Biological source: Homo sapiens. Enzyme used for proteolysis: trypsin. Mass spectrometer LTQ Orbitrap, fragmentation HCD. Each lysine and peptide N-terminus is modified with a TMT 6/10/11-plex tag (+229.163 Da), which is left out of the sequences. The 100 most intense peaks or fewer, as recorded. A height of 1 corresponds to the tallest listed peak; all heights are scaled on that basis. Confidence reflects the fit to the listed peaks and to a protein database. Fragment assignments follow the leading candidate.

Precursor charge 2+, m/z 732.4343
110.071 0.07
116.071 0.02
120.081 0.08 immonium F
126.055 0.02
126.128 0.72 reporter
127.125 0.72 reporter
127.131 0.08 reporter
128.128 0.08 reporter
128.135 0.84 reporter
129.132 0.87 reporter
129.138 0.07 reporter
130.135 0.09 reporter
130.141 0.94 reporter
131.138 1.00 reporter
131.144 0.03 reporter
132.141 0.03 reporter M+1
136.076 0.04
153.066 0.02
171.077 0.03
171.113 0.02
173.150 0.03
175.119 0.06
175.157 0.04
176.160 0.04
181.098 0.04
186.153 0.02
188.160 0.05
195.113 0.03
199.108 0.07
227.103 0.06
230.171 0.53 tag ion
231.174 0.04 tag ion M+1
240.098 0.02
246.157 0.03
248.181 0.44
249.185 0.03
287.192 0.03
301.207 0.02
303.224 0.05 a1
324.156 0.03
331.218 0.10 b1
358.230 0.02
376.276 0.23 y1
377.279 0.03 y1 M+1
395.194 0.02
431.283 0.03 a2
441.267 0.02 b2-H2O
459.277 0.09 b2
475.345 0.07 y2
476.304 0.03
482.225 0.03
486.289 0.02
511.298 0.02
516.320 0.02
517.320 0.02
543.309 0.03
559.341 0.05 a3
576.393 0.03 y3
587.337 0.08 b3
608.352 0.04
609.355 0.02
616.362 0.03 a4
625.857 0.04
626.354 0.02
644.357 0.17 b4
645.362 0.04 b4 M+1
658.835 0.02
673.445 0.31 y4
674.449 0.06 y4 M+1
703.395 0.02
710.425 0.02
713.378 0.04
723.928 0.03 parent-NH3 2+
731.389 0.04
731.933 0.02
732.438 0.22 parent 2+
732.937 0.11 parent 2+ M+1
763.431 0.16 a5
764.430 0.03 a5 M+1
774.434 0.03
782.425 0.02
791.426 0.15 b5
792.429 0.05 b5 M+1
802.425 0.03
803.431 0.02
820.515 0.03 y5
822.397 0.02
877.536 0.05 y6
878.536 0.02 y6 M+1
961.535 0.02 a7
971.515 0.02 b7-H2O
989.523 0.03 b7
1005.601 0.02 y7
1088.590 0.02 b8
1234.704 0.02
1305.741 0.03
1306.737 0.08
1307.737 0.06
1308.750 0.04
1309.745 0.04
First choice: TQQGFPTVK, 99%
PTMs: only the fixed ones | Theoretical neutral mass: 1462.8550 Da | Precursor mass error: -0.6 ppm | Intensity explained: 80% | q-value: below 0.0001 | Source protein: Nuclear factor of activated T-cells 5 (NFAT5, O94916) | Protein positions: 309-317 | Organism: Homo sapiens | Precursor neutral mass: 1462.854 Da